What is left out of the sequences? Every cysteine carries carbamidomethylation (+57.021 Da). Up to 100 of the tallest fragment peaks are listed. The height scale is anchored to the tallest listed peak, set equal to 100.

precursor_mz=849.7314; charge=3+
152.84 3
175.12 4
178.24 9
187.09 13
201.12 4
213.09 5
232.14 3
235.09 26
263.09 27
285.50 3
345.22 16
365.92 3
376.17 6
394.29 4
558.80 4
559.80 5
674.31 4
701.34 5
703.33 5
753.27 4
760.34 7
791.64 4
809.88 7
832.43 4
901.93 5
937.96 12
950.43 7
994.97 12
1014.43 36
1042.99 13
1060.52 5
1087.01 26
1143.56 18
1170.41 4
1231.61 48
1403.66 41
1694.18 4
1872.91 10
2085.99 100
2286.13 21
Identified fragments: 175.12 is y1 +R, 345.22 is y3 +AV, 558.80 is y11(2+), 1231.61 is y12 +D, 1403.66 is y14 +GN[Deamidated], 1872.91 is y19, 1042.99 is y21(2+) +PD, 263.09 is b2 +MM, 376.17 is b3 +L, 235.09 is a2
Call: MMLSPDAALVDGN[Deamidated]DGRGELSGDAVR 85%
Modifications: deamidation on N13
Molecular formula: C103H171N31O40S2
Monoisotopic mass: 2546.1741 Da
Backbone bonds with an ion: 9 of 24
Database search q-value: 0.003
From protein: Nuclear pore complex protein Nup160 (LOC113501404, A0A7E5WC87)
Protein's organism: Trichoplusia ni
Neutral mass: 2546.172 Da
Order not shown by the fragments: P5-D6, A7-D11, G12-N13, G15-D22, A23-V24

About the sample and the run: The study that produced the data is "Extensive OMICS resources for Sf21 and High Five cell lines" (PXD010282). Organisms in this study: Spodoptera frugiperda and Trichoplusia ni. Experimental condition: strain: High Five; material: cells; extract: tryptic peptides, high pH reversed-phase prefractionated; method: MaxQuant Andromeda peak list, HCD FTMS. Proteins were subjected to digestion with trypsin. Fragments with a clear isotope pattern were recalculated as singly charged ions.